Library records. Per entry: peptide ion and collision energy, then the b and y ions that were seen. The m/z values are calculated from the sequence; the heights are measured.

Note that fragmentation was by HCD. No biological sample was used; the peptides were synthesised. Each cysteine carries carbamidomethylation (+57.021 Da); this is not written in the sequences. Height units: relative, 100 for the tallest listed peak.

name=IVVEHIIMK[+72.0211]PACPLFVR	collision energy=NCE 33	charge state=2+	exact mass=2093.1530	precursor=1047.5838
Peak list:
mz[175.1190] = 33 [y1]
mz[213.1598] = 28 [b2]
mz[312.2282] = 15 [b3]
mz[578.3297] = 100 [b5]
mz[631.3926] = 21 [y5]
mz[691.4138] = 87 [b6]
mz[804.4978] = 32 [b7]
mz[1135.6544] = 15 [b9]
//

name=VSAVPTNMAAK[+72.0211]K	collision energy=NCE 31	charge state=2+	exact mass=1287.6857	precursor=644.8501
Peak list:
mz[147.1128] = 7 [y1]
mz[187.1077] = 9 [b2]
mz[258.1448] = 50 [b3]
mz[347.2289] = 9 [y2]
mz[357.2133] = 10 [b4]
mz[418.2660] = 11 [y3]
mz[466.7471] = 19 [y8++]
mz[489.3031] = 7 [y4]
mz[516.2813] = 5 [y9++]
mz[555.3137] = 1 [b6]
mz[620.3436] = 5 [y5]
mz[734.3865] = 7 [y6]
mz[800.3971] = 2 [b8]
mz[835.4342] = 6 [y7]
mz[932.4870] = 100 [y8]
mz[1031.5554] = 5 [y9]
mz[1102.5925] = 3 [y10]
mz[1189.6245] = 2 [y11]
//

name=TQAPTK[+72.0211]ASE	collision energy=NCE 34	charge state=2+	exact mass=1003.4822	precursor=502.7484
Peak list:
mz[148.0604] = 75 [y1]
mz[230.1135] = 69 [b2]
mz[235.0925] = 100 [y2]
mz[301.1506] = 34 [b3]
mz[306.1296] = 5 [y3]
mz[350.1872] = 5 [b6++]
mz[388.1953] = 4 [y7++]
mz[398.2034] = 3 [b4]
mz[499.2511] = 6 [b5]
mz[506.2457] = 3 [y4]
mz[699.3672] = 13 [b6]
mz[770.4043] = 10 [b7]
//

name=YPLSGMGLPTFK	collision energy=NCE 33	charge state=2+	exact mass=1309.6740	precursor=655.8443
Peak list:
mz[147.1128] = 24 [y1]
mz[261.1234] = 43 [b2]
mz[294.1812] = 21 [y2]
mz[374.2074] = 7 [b3]
mz[395.2289] = 8 [y3]
mz[461.2395] = 7 [b4]
mz[492.2816] = 100 [y4]
mz[518.2609] = 2 [b5]
mz[574.3126] = 29 [y11++]
mz[605.3657] = 5 [y5]
mz[649.3014] = 3 [b6]
mz[662.3872] = 23 [y6]
mz[706.3229] = 2 [b7]
mz[793.4277] = 9 [y7]
mz[819.4069] = 7 [b8]
mz[850.4492] = 32 [y8]
mz[937.4811] = 100 [y9]
mz[1050.5652] = 49 [y10]
mz[1147.6180] = 10 [y11]
//